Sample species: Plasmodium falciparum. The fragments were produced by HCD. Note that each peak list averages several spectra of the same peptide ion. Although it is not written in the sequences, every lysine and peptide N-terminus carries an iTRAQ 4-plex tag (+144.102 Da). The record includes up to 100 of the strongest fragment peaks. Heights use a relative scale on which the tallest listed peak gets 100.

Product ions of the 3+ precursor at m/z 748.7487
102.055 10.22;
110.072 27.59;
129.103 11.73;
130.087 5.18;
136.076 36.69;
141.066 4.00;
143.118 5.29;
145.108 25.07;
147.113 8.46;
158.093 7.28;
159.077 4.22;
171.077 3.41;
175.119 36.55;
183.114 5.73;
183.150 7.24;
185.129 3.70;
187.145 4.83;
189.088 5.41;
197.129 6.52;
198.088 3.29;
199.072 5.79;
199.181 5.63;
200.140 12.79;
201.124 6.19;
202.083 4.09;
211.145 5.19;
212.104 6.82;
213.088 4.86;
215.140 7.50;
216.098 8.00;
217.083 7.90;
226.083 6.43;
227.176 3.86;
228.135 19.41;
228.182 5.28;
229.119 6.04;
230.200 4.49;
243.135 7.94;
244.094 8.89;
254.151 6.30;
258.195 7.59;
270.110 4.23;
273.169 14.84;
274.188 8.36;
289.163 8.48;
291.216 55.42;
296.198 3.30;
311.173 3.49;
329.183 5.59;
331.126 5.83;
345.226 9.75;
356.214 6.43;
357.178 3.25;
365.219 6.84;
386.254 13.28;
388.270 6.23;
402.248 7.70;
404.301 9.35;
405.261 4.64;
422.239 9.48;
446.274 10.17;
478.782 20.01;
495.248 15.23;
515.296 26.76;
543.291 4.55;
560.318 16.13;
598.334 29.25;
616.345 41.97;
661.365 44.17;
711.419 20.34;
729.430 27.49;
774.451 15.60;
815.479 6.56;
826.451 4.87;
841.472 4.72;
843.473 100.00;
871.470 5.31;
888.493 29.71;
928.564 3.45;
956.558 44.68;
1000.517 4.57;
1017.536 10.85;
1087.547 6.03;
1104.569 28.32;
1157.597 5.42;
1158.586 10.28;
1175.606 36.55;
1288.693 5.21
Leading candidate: QIETINLIASENLTNTAVR (secure, 99%)
Formula: C93[13C]3H166N27[15N]O33
Explained intensity: 71%
Bonds covered: 18 of 18
Protein's organism: Plasmodium falciparum
Order not shown by the fragments: none
Peak assignments: immonium E = 102.055, internal AS-18 = 141.066, tag ion = 145.108, y1-17 = 158.093, internal AS = 159.077, y1 = 175.119, internal IA = 185.129, internal TI-28 = 187.145, internal SE-28 = 189.088, internal TI-18 = 197.129, internal TN-18 = 198.088, internal SE-18 = 199.072, internal LI-28 = 199.181, internal IN-28 = 200.140, internal TI = 215.140, internal TN = 216.098, internal SE = 217.083, internal EN-18 = 226.083, internal LI = 227.176, internal IN = 228.135, internal IE = 243.135, internal EN = 244.094, b1 = 273.169, y2 = 274.188, internal TIN-18 = 311.173, internal TIN = 329.183, internal SEN = 331.126, y3 = 345.226, internal ENL = 357.178, b2 = 386.254, y4 = 446.274, b3 = 515.296, y5-17 = 543.291, y5 = 560.318, b4-18 = 598.334, b4 = 616.345, y6 = 661.365, b5-18 = 711.419, b5 = 729.430, y7 = 774.451, a6 = 815.479, b6-17 = 826.451, b6 = 843.473, y8-17 = 871.470, y8 = 888.493, a7 = 928.564, b7 = 956.558, y9-17 = 1000.517, y9 = 1017.536, y10-17 = 1087.547, y10 = 1104.569, y11-18 = 1157.597, y11-17 = 1158.586, y11 = 1175.606, y12 = 1288.693